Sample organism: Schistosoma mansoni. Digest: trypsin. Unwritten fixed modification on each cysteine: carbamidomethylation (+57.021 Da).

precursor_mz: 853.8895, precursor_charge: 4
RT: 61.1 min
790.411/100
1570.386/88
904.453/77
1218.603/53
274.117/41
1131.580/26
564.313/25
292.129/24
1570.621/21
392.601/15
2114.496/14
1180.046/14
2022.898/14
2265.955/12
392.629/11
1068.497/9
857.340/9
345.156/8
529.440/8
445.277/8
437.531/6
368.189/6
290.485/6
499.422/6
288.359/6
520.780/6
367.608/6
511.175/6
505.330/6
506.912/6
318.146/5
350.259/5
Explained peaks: y6 790.411, y7 904.453, y10 1218.603, b3-H2O 274.117, y9 1131.580, y4 564.313, b3 292.129, y21²⁺ 1180.046, b4-H2O 345.156
Candidate: FGSASTQNNFGGGQSHGFEFHSNINPEELFR (0.60)